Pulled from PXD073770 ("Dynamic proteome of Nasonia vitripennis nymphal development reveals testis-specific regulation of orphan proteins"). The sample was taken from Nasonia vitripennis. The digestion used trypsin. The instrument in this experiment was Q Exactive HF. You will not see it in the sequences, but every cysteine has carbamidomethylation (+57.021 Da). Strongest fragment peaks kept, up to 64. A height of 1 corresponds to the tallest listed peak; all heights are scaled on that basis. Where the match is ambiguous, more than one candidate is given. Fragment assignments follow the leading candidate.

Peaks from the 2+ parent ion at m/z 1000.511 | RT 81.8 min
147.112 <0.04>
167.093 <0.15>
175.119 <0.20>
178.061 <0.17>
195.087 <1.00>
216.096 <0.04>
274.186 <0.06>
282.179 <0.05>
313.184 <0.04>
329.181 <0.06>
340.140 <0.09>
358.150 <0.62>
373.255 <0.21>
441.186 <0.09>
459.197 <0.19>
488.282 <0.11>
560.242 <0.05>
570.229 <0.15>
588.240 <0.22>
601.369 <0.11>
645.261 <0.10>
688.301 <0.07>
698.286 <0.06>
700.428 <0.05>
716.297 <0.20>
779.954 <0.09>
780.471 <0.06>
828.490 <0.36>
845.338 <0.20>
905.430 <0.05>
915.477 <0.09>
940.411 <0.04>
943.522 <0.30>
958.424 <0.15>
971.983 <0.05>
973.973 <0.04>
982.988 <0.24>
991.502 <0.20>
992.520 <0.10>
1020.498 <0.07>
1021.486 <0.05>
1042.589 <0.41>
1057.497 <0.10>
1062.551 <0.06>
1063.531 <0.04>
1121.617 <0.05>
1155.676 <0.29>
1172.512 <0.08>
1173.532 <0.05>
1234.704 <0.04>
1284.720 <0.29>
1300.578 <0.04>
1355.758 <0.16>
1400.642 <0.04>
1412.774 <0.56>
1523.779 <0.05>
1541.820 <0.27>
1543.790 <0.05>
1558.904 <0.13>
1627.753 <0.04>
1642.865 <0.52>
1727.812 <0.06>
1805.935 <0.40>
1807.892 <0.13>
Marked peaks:
- y(1) +R, 175.119
- y(2) +V, 274.186
- y(3) +V, 373.255
- y(4) +D, 488.282
- y(5) +L, 601.369
- y(6) +V, 700.428
- y(7) +Q, 828.490
- y(8) +D, 943.522
- y(9) +V, 1042.589
- y(10) +I, 1155.676
- y(11) +E, 1284.720
- y(12) +A, 1355.758
- y(13) +G, 1412.774
- y(14) +E, 1541.820
- y(15) +T, 1642.865
- y(16) +Y, 1805.935
- y(17)++ +H, 971.983
- b(2) +GH, 195.087
- b(3) +Y, 358.150
- b(4) +T, 459.197
- b(5) +E, 588.240
- b(6) +G, 645.261
- b(7) +A, 716.297
- b(8) +E, 845.338
- b(9) +I, 958.424
- b(10) +V, 1057.497
- b(11) +D, 1172.512
- b(12) +Q, 1300.578
- b(15) +VLD, 1627.753
- b(3)-H2O, 340.140
- b(4)-H2O, 441.186
- b(5)-H2O, 570.229
- b(7)-H2O, 698.286
- b(9)-H2O, 940.411
- b(17)-H2O, 1807.892
- a(2), 167.093
- a(5), 560.242
- a(7), 688.301
- prec-H2O++, 991.502
Putative IDs:
1) GHYTEGAEIVDQVLDVVR: 0.99
Modifications: none
Intensity explained: 83%
Cleavages seen: 17 of 17
Protein: Tubulin beta chain (100113958, A0A7M7LMH5)
Neutral mass: 1999.007 Da
Order taken from the database: none